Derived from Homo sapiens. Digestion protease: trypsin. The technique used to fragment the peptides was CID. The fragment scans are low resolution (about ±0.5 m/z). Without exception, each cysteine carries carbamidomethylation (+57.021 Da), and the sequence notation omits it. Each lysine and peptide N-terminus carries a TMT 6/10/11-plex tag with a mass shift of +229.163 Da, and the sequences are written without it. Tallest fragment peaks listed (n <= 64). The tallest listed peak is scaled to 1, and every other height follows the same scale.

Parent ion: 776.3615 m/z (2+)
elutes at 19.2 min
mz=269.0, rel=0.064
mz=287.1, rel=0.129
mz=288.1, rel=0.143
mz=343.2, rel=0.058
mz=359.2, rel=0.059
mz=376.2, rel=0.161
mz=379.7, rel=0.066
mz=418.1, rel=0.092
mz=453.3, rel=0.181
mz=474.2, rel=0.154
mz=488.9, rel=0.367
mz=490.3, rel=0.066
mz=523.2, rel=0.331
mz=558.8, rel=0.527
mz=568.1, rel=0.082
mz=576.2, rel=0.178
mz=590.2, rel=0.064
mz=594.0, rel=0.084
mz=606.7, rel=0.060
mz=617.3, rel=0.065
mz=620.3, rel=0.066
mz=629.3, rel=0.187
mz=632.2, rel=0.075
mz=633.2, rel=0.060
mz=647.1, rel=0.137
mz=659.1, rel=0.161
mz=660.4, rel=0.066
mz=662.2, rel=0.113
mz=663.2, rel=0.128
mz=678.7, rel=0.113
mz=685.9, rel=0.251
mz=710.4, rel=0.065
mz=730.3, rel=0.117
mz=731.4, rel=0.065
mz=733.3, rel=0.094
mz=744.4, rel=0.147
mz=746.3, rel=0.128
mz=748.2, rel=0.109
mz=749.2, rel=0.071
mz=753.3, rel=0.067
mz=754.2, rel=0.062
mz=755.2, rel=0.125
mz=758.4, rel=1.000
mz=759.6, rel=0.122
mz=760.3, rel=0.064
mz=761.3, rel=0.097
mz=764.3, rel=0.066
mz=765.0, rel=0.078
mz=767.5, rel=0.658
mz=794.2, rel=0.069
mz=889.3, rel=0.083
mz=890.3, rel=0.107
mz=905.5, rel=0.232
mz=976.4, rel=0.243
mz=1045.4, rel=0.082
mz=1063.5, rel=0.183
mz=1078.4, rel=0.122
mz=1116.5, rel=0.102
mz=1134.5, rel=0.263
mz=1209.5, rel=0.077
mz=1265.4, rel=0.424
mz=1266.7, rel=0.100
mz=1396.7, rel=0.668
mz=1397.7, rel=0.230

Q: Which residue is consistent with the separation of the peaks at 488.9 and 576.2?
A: The distance between the peaks is 87.3, which fits the residue mass of serine (S), 87.0.

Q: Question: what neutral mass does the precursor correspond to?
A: 1550.708 Da, obtained as 2 × (m/z − 1.00728).

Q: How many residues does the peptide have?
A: Residues: 12.

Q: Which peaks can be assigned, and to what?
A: 269.0 (y2-H2O); 287.1 (y2); 359.2 (b1); 418.1 (y3); 474.2 (b2); 488.9 (y4); 576.2 (y5); 629.3 (y6-H2O); 647.1 (y6); 659.1 (b4); 730.3 (a5); 758.4 (b5); 767.5 (prec-H2O(2+)); 794.2 (y7); 905.5 (b6); 976.4 (b7); 1045.4 (b8-H2O); 1063.5 (b8); 1078.4 (y10); 1116.5 (b9-H2O); 1134.5 (b9); 1265.4 (b10); 1396.7 (b11); 1397.7 (b11 isotope)

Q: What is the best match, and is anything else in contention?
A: EDANVFASAMMH
Certainty: high

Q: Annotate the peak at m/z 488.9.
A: m/z 488.9 represents y4, namely the last 4 residues (AMMH), charge 1+.

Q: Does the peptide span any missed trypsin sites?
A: No missed cleavages.

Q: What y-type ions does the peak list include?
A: y2, y3, y4, y5, y6, y7 and y10.